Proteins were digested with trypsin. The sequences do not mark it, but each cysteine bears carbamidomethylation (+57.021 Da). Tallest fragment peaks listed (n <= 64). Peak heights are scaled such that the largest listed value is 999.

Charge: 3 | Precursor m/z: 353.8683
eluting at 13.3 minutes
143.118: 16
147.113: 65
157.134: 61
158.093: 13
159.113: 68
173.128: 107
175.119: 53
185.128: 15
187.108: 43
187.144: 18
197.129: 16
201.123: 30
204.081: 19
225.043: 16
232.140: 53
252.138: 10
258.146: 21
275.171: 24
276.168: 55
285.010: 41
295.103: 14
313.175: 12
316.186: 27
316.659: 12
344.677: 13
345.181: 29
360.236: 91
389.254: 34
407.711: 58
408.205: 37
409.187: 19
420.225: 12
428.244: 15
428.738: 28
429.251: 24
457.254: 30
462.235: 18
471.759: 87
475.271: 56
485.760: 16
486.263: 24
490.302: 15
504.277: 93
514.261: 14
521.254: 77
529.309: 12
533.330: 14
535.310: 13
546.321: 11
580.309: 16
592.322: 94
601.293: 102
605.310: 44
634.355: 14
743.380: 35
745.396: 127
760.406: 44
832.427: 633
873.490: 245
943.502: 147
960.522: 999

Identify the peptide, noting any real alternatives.
VSLERN(deam)GRK 99%

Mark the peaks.
| m/z | ion |
|---|---|
| 960.522 | y8 |
| 873.490 | y7 |
| 943.502 | y8-NH3 |
| 173.128 | int(SL-CO) |
| 360.236 | y3 |
| 471.759 | y8-H2O^2 |
| 159.113 | a2 |
| 147.113 | y1 |
| 760.406 | y6 |
| 187.108 | b2 |
| 743.380 | y6-NH3 |
| 201.123 | int(SL) |
| 457.254 | y4-H2O |
| 428.738 | y7-NH3^2 |
| 316.186 | y5^2 |
| 428.244 | y7-H2O^2 |
| 514.261 | int(LERN(deam)) |

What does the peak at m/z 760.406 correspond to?
m/z 760.406: y6, the last 6 residues (ERNGRK), charge 1+.